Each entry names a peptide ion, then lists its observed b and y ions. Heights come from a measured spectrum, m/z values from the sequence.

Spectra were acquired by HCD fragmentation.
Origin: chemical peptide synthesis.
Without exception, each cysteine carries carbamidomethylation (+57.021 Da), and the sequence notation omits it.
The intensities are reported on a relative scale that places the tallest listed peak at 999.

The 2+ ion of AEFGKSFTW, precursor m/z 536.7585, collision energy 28
201.087 734 b(2)
205.097 385 y(1)
306.145 142 y(2)
334.674 5 y(5)^2+
348.155 33 b(3)
405.177 10 b(4)
434.714 6 b(8)^2+
436.719 136 y(7)^2+
453.213 10 y(3)
501.240 6 y(8)^2+
533.272 20 b(5)
540.245 13 y(4)
620.304 20 b(6)
668.340 330 y(5)
725.362 391 y(6)
767.372 53 b(7)
868.420 182 b(8)
872.430 999 y(7)
1001.473 19 y(8)

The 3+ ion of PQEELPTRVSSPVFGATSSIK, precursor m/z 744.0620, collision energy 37
147.113 666 y(1)
226.119 999 b(2)
260.197 355 y(2)
347.229 360 y(3)
355.161 339 b(3)
434.261 235 y(4)
476.248 43 b(8)^2+
484.204 304 b(4)
535.309 172 y(5)
569.299 94 b(10)^2+
597.288 103 b(5)
606.346 74 y(6)
612.815 93 b(11)^2+
661.341 46 b(12)^2+
663.367 284 y(7)
710.875 85 b(13)^2+
810.436 350 y(8)
817.449 339 y(16)^2+
873.991 159 y(17)^2+
909.504 70 y(9)
938.512 141 y(18)^2+
1003.034 217 y(19)^2+
1006.557 142 y(10)
1067.063 110 y(20)^2+
1180.621 51 y(12)
1420.743 65 b(13)

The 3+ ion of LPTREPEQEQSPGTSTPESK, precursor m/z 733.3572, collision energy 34
147.113 94 y(1)
211.144 51 b(2)
234.145 279 y(2)
452.225 404 y(9)^2+
460.240 667 y(4)
476.248 135 b(8)^2+
495.741 64 y(10)^2+
540.770 158 b(9)^2+
561.288 97 y(5)
597.336 167 b(5)
604.799 85 b(10)^2+
648.315 272 b(11)^2+
648.320 272 y(6)
749.368 180 y(7)
806.389 293 y(8)
823.431 254 b(7)
903.442 999 y(9)
951.489 229 b(8)
990.474 335 y(10)
1042.990 111 y(19)^2+
1080.532 315 b(9)
1208.591 86 b(10)
1295.623 182 b(11)

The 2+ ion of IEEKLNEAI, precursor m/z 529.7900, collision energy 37
132.102 999 y(1)
203.139 329 y(2)
243.134 749 b(2)
364.203 14 b(6)^2+
372.177 185 b(3)
428.724 41 b(7)^2+
446.225 34 y(4)
464.243 97 b(8)^2+
500.271 334 b(4)
559.309 23 y(5)
613.356 174 b(5)
687.404 128 y(6)
727.398 146 b(6)
816.446 174 y(7)
856.441 215 b(7)
927.478 103 b(8)
945.489 121 y(8)